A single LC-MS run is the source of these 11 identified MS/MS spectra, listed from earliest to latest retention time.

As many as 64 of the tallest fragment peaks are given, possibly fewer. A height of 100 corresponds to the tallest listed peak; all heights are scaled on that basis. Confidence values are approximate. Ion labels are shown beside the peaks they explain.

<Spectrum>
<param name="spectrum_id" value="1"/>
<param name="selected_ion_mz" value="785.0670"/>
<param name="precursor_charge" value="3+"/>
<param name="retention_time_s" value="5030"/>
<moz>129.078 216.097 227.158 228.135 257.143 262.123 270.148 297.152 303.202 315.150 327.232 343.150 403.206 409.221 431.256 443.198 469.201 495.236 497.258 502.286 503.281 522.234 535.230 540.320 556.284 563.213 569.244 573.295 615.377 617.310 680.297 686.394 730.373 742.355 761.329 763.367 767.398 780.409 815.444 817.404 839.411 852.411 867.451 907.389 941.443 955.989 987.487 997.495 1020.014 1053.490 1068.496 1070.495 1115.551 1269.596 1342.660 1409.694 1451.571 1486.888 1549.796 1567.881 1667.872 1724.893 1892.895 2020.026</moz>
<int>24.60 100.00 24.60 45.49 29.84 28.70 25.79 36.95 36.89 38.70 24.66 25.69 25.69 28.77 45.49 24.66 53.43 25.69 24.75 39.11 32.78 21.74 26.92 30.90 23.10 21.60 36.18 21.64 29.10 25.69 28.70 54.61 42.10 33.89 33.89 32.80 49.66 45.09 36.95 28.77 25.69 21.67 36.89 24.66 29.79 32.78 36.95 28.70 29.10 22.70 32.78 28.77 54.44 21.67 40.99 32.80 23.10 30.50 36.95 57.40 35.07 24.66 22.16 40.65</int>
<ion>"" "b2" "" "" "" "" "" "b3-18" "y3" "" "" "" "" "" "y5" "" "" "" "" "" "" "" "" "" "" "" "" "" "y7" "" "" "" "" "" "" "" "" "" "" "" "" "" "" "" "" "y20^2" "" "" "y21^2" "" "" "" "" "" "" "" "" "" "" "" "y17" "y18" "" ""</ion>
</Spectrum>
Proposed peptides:
1. TNVQADGHSGRDQSTLAIAGAGVK 90%
Precursor mass error: +0.4 ppm
Order not fixed by the main ion series: T1-N2, A5-D6, H8-A17, I18-A19, G20-A21, G22-K24

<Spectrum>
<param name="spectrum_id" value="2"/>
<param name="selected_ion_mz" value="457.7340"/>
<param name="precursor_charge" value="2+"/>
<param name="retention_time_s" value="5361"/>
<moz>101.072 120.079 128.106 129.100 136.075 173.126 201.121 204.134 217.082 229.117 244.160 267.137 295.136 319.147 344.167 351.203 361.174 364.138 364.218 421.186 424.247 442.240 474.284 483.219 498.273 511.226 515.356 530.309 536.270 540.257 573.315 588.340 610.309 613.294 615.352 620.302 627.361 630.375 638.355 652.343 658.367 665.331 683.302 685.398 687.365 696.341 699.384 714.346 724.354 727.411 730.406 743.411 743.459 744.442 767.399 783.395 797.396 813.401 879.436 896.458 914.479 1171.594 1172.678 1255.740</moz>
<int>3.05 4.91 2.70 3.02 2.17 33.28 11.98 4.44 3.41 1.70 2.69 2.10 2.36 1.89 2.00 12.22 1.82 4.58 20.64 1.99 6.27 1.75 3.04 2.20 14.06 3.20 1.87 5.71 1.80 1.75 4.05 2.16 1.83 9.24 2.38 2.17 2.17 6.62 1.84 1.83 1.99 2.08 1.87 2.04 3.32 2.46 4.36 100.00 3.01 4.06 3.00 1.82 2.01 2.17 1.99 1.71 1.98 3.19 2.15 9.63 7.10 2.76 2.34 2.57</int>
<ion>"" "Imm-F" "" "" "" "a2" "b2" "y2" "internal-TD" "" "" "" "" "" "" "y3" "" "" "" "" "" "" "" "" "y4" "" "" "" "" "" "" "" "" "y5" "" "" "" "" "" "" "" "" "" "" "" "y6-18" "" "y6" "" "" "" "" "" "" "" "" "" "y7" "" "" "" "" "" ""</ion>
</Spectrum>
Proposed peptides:
1. TVTDFFGK 99%
Precursor mass error: -1.2 ppm
Order not fixed by the main ion series: G7-K8

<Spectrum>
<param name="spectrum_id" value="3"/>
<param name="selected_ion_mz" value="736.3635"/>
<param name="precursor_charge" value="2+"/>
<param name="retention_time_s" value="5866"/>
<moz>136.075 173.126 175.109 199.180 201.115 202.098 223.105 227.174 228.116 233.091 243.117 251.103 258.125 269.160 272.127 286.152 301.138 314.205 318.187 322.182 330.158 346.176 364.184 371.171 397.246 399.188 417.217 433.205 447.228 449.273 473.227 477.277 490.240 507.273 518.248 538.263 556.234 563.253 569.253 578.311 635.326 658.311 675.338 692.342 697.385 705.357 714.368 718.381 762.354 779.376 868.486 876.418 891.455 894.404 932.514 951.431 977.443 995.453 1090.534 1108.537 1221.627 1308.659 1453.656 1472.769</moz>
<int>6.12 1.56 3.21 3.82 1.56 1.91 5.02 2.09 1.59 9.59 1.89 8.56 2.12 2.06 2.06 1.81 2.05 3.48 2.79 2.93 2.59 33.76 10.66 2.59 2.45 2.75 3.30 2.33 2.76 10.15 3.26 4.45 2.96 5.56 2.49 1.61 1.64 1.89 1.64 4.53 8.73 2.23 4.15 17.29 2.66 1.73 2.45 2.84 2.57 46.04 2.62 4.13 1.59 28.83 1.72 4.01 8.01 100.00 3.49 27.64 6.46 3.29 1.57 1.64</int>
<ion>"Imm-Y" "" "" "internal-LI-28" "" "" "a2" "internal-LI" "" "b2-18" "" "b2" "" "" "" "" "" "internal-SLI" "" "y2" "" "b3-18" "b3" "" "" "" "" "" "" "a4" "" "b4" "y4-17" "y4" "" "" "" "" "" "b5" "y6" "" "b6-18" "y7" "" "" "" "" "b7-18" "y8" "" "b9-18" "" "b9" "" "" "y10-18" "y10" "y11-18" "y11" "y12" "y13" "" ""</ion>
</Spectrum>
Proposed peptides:
1. YSLITDSGGAGQFR 99%
Precursor mass error: +1.5 ppm
Order not fixed by the main ion series: G11-Q12, F13-R14

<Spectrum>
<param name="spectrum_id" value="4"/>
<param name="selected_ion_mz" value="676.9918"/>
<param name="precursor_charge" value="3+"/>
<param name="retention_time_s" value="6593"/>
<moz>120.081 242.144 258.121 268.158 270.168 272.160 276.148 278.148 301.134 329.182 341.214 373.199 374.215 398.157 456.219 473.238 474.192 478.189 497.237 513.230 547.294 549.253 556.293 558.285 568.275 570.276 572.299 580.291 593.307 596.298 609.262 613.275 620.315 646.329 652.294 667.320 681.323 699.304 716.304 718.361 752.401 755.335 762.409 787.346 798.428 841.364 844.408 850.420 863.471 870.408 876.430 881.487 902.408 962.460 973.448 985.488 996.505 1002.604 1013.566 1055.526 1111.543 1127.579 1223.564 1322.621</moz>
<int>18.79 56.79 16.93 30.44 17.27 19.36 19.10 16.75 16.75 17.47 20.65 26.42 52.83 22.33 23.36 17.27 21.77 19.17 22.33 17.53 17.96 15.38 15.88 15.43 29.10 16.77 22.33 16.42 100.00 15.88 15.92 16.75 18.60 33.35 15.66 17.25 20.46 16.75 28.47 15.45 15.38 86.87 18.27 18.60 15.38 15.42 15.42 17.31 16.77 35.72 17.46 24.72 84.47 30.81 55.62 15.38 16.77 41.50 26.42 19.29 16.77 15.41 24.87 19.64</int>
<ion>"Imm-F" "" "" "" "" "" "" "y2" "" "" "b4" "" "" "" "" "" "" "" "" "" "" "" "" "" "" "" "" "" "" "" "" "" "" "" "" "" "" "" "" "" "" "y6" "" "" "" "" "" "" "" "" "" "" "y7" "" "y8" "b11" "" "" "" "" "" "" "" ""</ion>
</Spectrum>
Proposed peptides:
1. IGVAGPM(+15.99)TGANAAFGEQYMK 90%
Precursor mass error: +4.5 ppm
Order not fixed by the main ion series: I1-A4, G5-N11, G15-Y18, M19-K20

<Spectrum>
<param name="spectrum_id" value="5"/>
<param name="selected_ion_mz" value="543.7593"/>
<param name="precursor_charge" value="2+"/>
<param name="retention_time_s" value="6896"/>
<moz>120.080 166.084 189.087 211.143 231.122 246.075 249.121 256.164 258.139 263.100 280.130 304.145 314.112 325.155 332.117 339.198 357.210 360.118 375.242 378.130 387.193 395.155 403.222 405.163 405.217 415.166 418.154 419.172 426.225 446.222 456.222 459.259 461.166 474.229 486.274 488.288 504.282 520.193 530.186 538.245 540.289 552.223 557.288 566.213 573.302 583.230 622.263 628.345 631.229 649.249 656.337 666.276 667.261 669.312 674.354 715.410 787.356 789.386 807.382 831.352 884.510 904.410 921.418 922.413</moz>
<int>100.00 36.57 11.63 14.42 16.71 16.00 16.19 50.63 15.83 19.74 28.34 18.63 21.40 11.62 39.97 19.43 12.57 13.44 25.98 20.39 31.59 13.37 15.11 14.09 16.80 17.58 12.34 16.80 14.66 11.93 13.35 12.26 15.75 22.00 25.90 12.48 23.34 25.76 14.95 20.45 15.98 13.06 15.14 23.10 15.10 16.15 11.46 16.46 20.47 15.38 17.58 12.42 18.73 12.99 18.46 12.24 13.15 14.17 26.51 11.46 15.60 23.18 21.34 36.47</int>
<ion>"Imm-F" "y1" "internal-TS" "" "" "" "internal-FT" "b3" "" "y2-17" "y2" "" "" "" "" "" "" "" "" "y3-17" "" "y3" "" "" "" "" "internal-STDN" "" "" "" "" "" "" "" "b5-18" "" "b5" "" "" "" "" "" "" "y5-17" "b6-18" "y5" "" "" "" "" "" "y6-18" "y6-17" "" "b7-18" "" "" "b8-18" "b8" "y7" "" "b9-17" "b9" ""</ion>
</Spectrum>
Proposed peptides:
1. VGVFTSTDNF 98%
Precursor mass error: +1.0 ppm
Order not fixed by the main ion series: V1-V3, F4-T5, S6-T7

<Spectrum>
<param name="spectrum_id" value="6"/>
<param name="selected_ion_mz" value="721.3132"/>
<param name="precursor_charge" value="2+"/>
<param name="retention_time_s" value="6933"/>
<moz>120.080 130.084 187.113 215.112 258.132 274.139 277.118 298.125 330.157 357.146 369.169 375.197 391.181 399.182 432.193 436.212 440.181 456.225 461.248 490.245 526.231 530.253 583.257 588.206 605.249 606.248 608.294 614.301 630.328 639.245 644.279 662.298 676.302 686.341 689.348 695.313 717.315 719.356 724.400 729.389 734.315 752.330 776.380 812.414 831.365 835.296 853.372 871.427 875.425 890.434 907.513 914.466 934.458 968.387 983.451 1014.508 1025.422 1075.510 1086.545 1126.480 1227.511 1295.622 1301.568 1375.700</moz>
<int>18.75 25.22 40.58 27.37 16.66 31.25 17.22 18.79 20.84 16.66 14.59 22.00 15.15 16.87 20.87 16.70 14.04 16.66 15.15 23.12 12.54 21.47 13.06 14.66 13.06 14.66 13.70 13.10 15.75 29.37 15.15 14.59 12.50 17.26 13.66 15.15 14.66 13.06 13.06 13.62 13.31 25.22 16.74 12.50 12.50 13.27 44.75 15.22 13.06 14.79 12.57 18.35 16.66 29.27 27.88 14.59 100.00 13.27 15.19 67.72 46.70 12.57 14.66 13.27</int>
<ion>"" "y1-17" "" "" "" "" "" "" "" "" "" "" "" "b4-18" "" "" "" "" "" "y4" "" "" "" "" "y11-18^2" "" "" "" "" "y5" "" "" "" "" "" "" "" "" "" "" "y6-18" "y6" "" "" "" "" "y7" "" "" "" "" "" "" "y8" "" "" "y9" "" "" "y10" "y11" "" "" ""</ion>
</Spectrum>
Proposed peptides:
1. DVTTGDTLC[+45.9877]DLDK 90%

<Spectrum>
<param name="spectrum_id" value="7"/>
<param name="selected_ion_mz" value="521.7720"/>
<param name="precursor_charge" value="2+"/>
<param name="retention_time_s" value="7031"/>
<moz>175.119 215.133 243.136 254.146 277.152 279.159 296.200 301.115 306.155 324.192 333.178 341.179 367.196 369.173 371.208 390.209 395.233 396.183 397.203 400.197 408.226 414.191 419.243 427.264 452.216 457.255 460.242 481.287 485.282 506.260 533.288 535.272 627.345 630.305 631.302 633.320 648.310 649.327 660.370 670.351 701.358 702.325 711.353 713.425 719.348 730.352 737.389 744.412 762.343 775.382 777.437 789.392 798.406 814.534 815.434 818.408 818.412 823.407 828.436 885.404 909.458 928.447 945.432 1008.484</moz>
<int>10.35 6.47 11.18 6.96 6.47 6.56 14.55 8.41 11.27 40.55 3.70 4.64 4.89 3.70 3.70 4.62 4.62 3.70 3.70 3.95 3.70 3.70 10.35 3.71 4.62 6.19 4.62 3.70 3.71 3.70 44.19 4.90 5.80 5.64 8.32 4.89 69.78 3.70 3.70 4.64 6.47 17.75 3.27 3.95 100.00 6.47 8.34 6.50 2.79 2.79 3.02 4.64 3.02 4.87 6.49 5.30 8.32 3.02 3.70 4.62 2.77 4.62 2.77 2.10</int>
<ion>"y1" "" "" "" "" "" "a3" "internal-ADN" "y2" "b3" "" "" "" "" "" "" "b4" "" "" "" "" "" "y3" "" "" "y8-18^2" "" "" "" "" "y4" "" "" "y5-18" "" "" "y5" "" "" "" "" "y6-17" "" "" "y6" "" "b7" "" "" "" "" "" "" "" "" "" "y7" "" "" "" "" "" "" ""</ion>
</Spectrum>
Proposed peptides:
1. (-17.03)-QLVADNLMR 99%
Precursor mass error: +1.7 ppm
Order not fixed by the main ion series: Q1-L2

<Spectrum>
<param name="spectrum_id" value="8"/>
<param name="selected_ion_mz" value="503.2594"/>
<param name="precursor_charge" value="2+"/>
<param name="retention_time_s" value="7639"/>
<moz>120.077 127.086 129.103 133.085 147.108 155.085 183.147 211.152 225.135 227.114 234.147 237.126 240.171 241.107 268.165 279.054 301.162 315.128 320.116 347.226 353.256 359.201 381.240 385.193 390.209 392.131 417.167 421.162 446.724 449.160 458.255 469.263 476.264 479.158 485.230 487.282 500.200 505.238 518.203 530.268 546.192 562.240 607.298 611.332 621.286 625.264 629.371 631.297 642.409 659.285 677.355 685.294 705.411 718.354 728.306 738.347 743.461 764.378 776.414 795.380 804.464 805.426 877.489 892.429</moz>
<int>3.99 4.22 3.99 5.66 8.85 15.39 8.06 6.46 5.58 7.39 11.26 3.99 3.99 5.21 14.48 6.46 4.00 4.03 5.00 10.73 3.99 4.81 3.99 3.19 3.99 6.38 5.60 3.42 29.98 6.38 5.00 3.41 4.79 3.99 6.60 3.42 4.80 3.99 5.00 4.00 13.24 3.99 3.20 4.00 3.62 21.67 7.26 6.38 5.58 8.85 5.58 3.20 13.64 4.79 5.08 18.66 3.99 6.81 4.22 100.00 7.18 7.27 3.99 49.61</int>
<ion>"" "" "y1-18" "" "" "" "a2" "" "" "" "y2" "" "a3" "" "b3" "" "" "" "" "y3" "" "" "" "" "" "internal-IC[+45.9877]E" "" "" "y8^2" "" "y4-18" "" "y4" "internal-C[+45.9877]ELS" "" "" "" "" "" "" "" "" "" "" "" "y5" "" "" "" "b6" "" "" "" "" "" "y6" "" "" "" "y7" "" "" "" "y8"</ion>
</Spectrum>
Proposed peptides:
1. LPGIC[+45.9877]ELSK 90%

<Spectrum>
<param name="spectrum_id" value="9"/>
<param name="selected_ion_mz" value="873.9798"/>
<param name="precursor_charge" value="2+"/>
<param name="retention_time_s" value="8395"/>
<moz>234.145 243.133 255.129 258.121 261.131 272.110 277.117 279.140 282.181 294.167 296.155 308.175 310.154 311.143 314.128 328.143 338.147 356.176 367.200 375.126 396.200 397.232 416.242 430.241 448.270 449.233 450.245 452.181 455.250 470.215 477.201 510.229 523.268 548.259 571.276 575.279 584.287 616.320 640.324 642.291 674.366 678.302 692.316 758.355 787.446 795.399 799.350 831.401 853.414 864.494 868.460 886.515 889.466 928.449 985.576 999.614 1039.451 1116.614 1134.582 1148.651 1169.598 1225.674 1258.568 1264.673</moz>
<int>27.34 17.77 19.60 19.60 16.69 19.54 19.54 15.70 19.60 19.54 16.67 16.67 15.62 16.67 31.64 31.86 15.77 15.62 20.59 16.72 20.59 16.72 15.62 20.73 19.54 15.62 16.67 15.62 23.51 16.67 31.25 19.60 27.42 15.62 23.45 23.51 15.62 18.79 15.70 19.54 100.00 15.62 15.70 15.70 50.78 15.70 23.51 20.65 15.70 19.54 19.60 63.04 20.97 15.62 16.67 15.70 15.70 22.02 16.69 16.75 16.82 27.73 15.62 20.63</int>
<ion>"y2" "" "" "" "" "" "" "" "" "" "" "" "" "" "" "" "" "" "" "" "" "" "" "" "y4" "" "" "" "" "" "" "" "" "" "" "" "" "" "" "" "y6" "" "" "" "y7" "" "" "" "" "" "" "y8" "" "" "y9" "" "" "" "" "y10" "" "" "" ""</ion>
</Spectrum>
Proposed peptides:
1. LATPTDYVVLPETISK 90%
Precursor mass error: -0.0 ppm
Order not fixed by the main ion series: L1-D6, P11-E12, T13-I14, S15-K16

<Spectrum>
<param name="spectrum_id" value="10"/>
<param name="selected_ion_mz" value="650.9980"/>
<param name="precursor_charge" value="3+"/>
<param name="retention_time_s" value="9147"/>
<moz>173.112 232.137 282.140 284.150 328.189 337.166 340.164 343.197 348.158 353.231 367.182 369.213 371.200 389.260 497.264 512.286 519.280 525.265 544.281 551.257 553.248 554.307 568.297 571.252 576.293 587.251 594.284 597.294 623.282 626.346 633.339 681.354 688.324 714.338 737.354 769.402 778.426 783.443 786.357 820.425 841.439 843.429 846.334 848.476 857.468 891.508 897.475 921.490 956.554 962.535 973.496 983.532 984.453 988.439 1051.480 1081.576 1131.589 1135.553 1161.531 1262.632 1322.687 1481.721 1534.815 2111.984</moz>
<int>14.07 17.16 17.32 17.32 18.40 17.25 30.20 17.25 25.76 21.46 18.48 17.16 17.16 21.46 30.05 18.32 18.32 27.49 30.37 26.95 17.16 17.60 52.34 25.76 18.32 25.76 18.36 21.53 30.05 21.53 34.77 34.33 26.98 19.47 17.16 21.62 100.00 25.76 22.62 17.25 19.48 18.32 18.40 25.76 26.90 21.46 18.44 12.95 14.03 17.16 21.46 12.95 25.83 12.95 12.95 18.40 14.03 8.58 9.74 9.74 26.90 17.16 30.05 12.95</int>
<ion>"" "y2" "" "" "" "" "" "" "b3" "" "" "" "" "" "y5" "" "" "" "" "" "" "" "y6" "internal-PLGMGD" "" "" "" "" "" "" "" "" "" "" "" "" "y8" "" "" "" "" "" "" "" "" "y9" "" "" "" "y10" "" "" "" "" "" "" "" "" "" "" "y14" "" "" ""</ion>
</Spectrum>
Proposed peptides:
1. AEFAPLGMGDAIPIAGAHGR 90%
Precursor mass error: -3.1 ppm
Order not fixed by the main ion series: A1-F3, A4-L6, G7-D10, P13-I14, G16-H18, G19-R20

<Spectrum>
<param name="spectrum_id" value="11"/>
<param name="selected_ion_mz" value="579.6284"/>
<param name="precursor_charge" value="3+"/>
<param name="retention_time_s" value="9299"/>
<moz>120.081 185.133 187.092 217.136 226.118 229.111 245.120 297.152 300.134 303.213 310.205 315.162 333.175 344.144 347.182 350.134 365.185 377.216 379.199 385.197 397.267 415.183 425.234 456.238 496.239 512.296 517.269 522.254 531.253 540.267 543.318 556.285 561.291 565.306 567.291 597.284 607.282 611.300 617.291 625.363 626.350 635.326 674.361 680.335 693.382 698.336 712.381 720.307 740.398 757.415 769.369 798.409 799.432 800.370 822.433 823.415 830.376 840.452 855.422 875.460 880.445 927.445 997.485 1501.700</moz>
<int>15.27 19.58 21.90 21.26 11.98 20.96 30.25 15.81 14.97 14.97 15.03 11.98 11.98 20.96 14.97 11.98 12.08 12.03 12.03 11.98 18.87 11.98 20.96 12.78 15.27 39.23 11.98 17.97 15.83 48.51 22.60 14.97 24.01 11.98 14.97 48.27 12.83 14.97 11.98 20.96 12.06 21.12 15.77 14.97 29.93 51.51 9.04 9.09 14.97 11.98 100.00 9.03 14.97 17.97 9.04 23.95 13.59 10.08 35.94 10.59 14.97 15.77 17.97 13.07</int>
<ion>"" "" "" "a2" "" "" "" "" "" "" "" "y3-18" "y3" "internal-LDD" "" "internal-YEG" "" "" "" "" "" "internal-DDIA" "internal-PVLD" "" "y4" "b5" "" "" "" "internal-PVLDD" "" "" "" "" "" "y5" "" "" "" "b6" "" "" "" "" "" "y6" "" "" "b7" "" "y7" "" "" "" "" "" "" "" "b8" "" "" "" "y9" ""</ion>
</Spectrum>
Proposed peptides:
1. MIAPVLDDIATTYEGK 99%
Precursor mass error: -3.9 ppm
Order not fixed by the main ion series: M1-V5, E14-K16

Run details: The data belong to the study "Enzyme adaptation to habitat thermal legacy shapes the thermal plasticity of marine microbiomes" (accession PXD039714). Native proteomes of marine sediment microbial communities from sites along a latitudinal temperature gradient were analysed by shotgun proteomics. The study asks whether enzyme thermal adaptation to habitat temperature (mean annual temperature and variability) explains microbiome thermal plasticity. Sample details: organism: marine sediment microbial community; material: marine sediment proteome. Protein digestion was performed with trypsin. The peptides were measured on TripleTOF 5600.